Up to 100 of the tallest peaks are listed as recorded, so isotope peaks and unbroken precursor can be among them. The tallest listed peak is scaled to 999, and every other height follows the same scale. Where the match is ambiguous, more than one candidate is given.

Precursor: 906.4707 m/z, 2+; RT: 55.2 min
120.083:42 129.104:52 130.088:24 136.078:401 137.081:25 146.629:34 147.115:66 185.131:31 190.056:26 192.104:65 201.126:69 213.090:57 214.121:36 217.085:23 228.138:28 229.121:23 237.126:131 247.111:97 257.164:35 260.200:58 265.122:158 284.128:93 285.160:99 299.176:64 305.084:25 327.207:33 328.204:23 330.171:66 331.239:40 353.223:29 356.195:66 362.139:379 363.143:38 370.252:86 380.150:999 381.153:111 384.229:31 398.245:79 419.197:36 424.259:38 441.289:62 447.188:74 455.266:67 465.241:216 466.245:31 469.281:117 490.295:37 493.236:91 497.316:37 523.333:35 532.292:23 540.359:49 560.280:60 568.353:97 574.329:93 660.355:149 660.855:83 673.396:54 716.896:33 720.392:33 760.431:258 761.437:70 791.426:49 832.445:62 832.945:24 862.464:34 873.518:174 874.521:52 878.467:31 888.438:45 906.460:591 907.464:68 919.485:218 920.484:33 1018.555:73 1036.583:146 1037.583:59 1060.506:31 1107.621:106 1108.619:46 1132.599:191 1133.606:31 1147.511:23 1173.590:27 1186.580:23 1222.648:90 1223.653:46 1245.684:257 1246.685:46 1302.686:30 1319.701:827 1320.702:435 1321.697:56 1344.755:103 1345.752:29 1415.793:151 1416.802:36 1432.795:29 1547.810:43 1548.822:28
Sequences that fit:
#1 YTDLPDAYISVNEALK - 99%
Mods: none
Backbone bonds with an ion: 13 of 15
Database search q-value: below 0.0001
Fragment assignments:
y(1) 147.115
y(2) 260.200
y(3) 331.239
y(5) 574.329
y(6) 673.396
y(7) 760.431
y(8) 873.518
y(9) 1036.583
y(10) 1107.621
y(11) 1222.648
y(12) 1319.701
y(12)(2+) 660.355
y(13) 1432.795
y(13)(2+) 716.896
y(14) 1547.810
b(2) 265.122
b(3) 380.150
b(4) 493.236
y(1)-H2O 129.104
y(1)-NH3 130.088
y(12)-NH3 1302.686
b(2)-H2O 247.111
b(3)-H2O 362.139
a(2) 237.126
a(4) 465.241
IS internal 201.126
PD internal 213.090
VN internal 214.121
TD internal 217.085
DL internal 229.121
PDA internal 284.128
TDL internal 330.171
PDAYI internal 560.280
immonium Y 136.078
immonium Y+i 137.081
b(3)-H2O+i 363.143
b(3)+i 381.153
a(4)+i 466.245
y(12)(2+)+i 660.855
y(7)+i 761.437
y(8)+i 874.521
y(9)+i 1037.583
y(10)+i 1108.619
y(11)+i 1223.653
y(12)+i 1320.702
y(12)+2i 1321.697
y(14)+i 1548.822
Probably co-isolated: LAGGVAVINVGAATETELK, 2+, precursor 907.02. Ions: b(2) 185.131, b(4) 299.176, b(5) 398.245, b(6) 469.281, y(4) 490.295, b(7) 568.353, y(6) 720.392, y(7) 791.426, y(8) 862.464, y(9) 919.485, y(10) 1018.555, y(11) 1132.599, y(12) 1245.684, y(13) 1344.755, y(14) 1415.793

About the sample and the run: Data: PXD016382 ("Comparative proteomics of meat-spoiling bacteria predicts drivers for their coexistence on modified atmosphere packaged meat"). Sample details: material: bacterial cells; medium: meat simulation medium; time: exponential growth phase. The digest was prepared with trypsin. Spectra were acquired by HCD fragmentation; the instrument was Q Exactive HF-X.